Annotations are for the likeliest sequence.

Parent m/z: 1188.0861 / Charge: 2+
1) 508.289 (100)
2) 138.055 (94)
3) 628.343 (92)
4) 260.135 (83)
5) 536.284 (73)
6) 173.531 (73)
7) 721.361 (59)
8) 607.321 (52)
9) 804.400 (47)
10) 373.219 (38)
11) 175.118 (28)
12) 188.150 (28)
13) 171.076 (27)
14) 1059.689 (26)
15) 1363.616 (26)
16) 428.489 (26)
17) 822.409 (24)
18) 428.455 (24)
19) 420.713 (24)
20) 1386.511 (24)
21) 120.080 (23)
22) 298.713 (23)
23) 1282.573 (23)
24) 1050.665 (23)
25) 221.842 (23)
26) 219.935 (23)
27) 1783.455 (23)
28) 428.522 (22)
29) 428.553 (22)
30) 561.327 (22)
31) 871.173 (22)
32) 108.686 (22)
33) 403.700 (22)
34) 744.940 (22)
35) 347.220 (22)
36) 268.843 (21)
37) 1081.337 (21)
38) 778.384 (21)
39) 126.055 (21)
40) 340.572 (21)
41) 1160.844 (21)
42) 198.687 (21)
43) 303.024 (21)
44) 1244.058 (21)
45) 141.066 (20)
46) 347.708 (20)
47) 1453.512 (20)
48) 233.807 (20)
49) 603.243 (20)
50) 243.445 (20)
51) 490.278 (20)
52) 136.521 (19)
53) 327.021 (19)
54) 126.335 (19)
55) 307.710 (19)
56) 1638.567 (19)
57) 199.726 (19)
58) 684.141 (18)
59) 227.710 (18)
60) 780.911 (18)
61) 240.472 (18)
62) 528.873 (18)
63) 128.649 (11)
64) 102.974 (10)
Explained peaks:
175.118 y1 +R
628.343 y6
260.135 b1 +(+144.10)-D
373.219 b2 +L
536.284 b3 +Y
607.321 b4 +A
721.361 b5 +N
822.409 b6 +T
804.400 b6-H2O
508.289 a3
Rank 1: (+144.10)-DLYANTVLSGGTTM(+15.99)YPGIADR
Conf.: very likely, 90%
Formula: C100[13C]3H163N26[15N]O35S
Mass error: -0.8 ppm
Intensity explained: 32%
Backbone bonds with an ion: 8 of 20
Stretches of unproven order: V7-Y15, P16-D20

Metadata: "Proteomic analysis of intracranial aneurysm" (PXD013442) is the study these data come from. Biological source: Homo sapiens. Digestion of the proteins employed trypsin. Fragment spectra were generated by HCD and measured on LTQ Orbitrap.